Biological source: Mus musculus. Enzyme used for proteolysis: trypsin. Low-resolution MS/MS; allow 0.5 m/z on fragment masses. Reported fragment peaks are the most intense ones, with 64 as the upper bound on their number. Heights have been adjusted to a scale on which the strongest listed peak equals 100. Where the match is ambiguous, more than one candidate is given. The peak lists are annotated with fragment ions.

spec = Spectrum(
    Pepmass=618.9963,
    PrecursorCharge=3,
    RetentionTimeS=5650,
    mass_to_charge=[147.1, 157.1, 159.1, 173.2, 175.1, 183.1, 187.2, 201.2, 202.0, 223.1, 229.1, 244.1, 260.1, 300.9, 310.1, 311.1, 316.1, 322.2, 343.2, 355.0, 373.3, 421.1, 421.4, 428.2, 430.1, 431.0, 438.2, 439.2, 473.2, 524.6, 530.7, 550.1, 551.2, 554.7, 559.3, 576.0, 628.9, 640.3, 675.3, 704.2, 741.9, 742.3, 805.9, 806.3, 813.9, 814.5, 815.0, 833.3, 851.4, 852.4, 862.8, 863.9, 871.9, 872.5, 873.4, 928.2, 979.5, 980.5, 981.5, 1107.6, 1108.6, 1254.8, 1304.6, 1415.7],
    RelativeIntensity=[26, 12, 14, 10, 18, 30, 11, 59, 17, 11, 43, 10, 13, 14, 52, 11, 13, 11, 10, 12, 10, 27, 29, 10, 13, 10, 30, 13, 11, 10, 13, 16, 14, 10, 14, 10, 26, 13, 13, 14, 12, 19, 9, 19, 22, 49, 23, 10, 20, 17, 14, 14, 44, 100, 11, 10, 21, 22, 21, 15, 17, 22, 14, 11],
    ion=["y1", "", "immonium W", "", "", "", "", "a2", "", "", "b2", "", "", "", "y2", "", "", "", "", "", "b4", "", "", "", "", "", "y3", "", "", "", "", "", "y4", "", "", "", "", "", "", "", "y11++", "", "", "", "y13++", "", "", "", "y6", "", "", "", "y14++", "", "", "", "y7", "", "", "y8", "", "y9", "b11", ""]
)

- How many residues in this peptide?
  The peptide is 15 residues long.

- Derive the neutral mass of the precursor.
  1853.967 Da, from (m/z − 1.00728) × 3.

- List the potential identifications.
  IDGSLDFKKNWIQYK (99%)

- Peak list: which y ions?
  y1, y2, y3, y4, y6, y7, y8, y9, y11, y13 and y14.

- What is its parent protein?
  Fibrinogen gamma chain (Fgg, Q8VCM7), residues 223 to 237.

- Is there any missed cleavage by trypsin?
  The chain stayed uncut after K8 and K9, which makes 2.

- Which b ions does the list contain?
  b2, b4 and b11.